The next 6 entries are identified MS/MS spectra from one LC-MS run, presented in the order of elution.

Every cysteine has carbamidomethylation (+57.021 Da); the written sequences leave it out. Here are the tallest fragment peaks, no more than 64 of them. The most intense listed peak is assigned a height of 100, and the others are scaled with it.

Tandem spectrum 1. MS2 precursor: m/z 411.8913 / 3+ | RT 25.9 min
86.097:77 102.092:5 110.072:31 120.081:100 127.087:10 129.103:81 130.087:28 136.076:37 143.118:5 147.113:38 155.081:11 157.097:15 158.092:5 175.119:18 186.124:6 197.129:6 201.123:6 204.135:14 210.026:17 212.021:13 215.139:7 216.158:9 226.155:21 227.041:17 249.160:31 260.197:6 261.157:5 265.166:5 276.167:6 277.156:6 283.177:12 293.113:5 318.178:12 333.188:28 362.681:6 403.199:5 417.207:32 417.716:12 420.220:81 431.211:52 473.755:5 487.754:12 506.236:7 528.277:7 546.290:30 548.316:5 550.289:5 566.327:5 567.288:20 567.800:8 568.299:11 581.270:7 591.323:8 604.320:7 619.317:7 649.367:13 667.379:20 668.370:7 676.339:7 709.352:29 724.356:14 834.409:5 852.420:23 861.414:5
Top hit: VGPKPSTFSGTR
Match confidence: 0.99
Bond coverage: 9 of 11; Protein: peptidylprolyl isomerase (Esi_0176_0065, D8LGT5); Organism: Ectocarpus siliculosus
Labelled peaks:
120.081  imm F
127.087  internal GP-CO
129.103  a2
155.081  internal GP
157.097  b2
158.092  y1-NH3
175.119  y1
226.155  a3
276.167  y2
283.177  internal GPK
333.188  y3
420.220  y4
548.316  b6-H2O
566.327  b6
567.288  y5
567.800  y11^2+
568.299  y11^2+ isotope
649.367  b7-H2O
667.379  b7
834.409  y8-H2O
852.420  y8

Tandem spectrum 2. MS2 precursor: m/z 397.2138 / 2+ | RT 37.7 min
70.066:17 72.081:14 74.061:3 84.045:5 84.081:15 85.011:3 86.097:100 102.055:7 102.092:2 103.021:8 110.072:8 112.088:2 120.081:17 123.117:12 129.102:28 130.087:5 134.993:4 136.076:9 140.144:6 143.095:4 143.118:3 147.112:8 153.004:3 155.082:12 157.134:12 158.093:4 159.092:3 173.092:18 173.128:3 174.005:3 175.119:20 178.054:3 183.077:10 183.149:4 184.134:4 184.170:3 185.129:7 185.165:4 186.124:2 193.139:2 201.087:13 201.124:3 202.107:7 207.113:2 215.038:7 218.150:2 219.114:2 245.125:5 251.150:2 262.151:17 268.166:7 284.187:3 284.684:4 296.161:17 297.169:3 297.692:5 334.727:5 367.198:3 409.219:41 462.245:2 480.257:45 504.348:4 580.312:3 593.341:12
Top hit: EALAFSR
Match confidence: 0.99
Bond coverage: 5 of 6; Protein: Uncharacterized protein (Esi_0174_0005, D8LGL1); Organism: Ectocarpus siliculosus
Labelled peaks:
84.045  imm E-H2O
86.097  imm L/I
102.055  a1
112.088  imm R-NH3
120.081  imm F
157.134  internal AL-CO
158.093  y1-NH3
173.092  a2
175.119  y1
183.077  b2-H2O
185.129  internal AL
201.087  b2
219.114  internal AF
245.125  y2-NH3
262.151  y2
296.161  b3-H2O
367.198  b4-H2O
409.219  y3
462.245  y4-H2O
480.257  y4
593.341  y5

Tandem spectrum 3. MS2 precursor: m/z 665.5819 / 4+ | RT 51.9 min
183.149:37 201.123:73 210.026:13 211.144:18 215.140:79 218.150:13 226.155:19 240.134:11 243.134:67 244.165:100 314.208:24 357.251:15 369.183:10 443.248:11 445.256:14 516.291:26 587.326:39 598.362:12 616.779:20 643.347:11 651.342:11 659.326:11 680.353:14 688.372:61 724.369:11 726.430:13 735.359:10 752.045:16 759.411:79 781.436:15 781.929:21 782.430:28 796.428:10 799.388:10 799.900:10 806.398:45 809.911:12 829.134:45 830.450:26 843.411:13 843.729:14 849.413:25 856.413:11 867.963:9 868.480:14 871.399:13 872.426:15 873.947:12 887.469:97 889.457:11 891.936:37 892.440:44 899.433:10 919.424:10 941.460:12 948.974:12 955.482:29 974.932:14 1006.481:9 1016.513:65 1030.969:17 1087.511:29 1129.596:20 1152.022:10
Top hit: IEYSEKYQDDSFEYRHVILPK
Match confidence: 0.90
Bond coverage: 8 of 20; Protein: Cyclin-dependent kinases regulatory subunit (Esi_0085_0076, D7G7T5); Organism: Ectocarpus siliculosus
Labelled peaks:
215.140  a2
226.155  y2-H2O
243.134  b2
244.165  y2
357.251  y3
752.045  y18^3+
806.398  y19^3+
809.911  y13^2+
849.413  y20^3+
873.947  y14^2+
955.482  y15^2+
1152.022  b18^2+
Probably co-isolated: SLLEGAATAAAQAR (2+), giving b2 201.123, b3 314.208, b4 443.248, y4 445.256, y5 516.291, y6 587.326, y7 688.372, y8 759.411, y9 830.450, y10 887.469, y11 1016.513, y12 1129.596

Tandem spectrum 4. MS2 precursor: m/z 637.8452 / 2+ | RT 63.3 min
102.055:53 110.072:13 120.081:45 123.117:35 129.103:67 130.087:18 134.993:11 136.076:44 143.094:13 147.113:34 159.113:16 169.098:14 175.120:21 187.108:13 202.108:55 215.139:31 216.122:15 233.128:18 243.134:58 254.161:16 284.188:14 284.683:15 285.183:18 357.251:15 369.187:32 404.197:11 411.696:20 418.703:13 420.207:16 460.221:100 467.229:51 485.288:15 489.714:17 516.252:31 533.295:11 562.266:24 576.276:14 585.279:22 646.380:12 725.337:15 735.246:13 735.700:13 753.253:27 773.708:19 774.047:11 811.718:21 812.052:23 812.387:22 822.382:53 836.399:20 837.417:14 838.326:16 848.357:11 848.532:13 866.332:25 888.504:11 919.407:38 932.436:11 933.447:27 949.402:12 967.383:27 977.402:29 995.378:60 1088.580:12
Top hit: VSAEELLLSEGK
Match confidence: 0.90
Bond coverage: 6 of 11; Protein: RNase NYN domain-containing protein (Esi_0619_0001, D7G542); Organism: Ectocarpus siliculosus
Labelled peaks:
102.055  imm E
129.103  y1-H2O
130.087  y1-NH3
147.113  y1
159.113  a2
169.098  b2-H2O
187.108  b2
420.207  y4
533.295  y5
646.380  y6
888.504  y8
1088.580  y10

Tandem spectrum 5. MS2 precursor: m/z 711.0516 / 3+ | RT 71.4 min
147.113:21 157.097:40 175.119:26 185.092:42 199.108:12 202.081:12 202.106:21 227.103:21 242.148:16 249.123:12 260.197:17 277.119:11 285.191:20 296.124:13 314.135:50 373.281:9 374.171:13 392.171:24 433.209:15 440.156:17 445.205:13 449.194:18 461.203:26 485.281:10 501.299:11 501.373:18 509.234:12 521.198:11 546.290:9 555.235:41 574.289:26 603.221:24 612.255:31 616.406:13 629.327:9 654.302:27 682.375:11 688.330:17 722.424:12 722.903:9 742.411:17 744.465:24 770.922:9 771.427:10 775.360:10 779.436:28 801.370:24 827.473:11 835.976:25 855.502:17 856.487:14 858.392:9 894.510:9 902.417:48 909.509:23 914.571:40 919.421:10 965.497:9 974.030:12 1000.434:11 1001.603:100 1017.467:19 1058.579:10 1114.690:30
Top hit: SPEFLNSNQLSGIQDKLLK
Match confidence: 0.98
Bond coverage: 15 of 18; Protein: Uncharacterized protein ycf54 (ycf54, D1J778); Organism: Ectocarpus siliculosus
Labelled peaks:
147.113  y1
157.097  a2
185.092  b2
199.108  internal PE-CO
202.081  internal NS
227.103  internal PE
242.148  internal QL
249.123  internal EF-CO
260.197  y2
277.119  internal EF
296.124  b3-H2O
314.135  b3
373.281  y3
374.171  internal PEF
433.209  a4
461.203  b4
501.299  y9^2+
501.373  y4
546.290  a5
574.289  b5
616.406  y5
688.330  b6
744.465  y6
770.922  y14-NH3^2+
771.427  y14-NH3^2+ isotope
775.360  b7
779.436  y14^2+
827.473  y15-NH3^2+
835.976  y15^2+
909.509  y16^2+
914.571  y8
974.030  y17^2+
1000.434  b9-NH3
1001.603  y9
1017.467  b9
1114.690  y10

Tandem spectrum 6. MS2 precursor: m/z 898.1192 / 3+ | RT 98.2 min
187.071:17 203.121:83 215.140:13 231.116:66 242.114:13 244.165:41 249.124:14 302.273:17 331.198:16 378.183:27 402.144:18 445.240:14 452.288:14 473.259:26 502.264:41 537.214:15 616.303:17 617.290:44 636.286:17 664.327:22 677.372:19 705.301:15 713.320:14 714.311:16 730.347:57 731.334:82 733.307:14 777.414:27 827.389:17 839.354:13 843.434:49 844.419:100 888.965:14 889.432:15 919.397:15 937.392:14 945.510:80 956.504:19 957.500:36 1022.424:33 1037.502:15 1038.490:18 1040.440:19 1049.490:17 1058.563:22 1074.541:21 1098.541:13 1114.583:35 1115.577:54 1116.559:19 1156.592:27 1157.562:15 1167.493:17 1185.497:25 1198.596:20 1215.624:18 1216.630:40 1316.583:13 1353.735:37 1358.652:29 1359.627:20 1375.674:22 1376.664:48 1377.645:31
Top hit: APAVLPDLTYDYGELEPAISGEIMK
Match confidence: 0.90
Bond coverage: 7 of 24; Protein: Superoxide dismutase (putativeMnSOD, D7FQ23); Organism: Ectocarpus siliculosus
Labelled peaks:
452.288  b5
473.259  y9^2+
502.264  y4-H2O
664.327  y6
777.414  y7
945.510  y9
1074.541  y10
1156.592  b11
1358.652  b13-H2O
1376.664  b13
Probably co-isolated: MVFTSSADGGSYICTGTLLNNGNSPK (3+), giving b2 231.116, y2 244.165, y3 331.198, b3 378.183, y4 445.240, y6 616.303, y7 730.347, b8 839.354, y8 843.434, b11 1040.440, y11 1114.583, y12 1215.624, b13 1316.583

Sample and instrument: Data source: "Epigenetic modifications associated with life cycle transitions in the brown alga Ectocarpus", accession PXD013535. The sample is from Ectocarpus siliculosus. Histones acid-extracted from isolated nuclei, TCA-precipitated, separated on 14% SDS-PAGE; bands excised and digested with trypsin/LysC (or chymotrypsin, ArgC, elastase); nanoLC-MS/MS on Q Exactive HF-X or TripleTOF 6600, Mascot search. Conditions of this sample: strain: Ec32; material: histones from isolated nuclei; extract: acid-extracted histones, SDS-PAGE gel band, protease digest. Digestion enzyme: trypsin. Acquisition details: instrument Q Exactive HF-X, fragmentation HCD.